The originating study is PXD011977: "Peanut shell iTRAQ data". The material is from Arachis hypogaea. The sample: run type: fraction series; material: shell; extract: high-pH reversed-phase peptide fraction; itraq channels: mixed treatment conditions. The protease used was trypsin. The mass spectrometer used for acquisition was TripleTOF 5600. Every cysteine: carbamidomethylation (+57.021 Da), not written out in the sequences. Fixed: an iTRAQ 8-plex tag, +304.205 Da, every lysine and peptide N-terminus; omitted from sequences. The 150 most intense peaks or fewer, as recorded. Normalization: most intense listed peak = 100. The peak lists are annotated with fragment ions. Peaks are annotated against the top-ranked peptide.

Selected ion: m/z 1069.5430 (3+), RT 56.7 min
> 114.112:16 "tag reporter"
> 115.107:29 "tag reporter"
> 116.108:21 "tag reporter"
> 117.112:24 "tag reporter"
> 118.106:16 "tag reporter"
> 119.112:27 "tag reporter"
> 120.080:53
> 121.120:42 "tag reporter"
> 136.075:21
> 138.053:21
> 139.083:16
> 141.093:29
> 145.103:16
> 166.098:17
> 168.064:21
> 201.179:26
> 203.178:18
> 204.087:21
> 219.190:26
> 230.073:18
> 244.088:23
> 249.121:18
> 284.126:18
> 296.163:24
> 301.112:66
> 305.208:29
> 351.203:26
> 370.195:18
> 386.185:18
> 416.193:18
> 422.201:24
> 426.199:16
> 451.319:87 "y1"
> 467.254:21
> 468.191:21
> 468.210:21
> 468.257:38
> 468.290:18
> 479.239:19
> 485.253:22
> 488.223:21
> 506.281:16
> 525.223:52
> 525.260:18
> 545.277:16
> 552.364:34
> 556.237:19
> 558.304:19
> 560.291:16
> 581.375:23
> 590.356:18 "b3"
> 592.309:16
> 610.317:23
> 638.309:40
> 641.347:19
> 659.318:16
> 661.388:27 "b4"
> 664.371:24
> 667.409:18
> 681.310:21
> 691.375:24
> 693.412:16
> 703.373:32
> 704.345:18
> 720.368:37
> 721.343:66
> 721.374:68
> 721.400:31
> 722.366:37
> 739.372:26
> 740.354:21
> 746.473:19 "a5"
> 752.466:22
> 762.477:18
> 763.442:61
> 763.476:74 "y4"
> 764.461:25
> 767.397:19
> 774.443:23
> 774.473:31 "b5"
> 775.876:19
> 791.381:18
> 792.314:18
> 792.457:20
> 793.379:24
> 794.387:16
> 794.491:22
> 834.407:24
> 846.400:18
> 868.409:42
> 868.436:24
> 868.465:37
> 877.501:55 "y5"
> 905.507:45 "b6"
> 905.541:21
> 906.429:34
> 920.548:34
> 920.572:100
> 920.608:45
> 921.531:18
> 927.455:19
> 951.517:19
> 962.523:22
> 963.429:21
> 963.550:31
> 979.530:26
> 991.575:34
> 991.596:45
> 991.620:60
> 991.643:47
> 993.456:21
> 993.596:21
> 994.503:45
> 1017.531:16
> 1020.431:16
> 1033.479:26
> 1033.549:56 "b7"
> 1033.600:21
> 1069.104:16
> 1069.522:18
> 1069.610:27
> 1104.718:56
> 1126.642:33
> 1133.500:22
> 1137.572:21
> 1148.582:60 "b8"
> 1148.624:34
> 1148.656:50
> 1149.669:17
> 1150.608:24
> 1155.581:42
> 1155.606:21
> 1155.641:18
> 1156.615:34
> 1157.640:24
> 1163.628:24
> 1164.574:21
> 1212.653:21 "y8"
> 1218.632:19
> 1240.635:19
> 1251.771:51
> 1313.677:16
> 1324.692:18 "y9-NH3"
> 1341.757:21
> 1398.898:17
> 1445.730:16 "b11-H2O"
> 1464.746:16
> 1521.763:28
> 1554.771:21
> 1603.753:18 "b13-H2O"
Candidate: LGN[Deamidated]ALMQDPSMSAMLESFTNPTNK
Match confidence: 0.85
Modifications: deamidation on N3 | Calculated monoisotopic mass: 3205.5919 Da | Precursor error: +4.8 ppm | Explained intensity: 17% | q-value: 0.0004 | Protein: Ankyrin repeat domain-containing protein 2B (Ahy_A05g021723, A0A445CY91) | Protein's organism: Arachis hypogaea | Observed mass: 3205.607 Da | Stretches of unproven order: L1-N3, P9-E16, S17-T19, P21-N23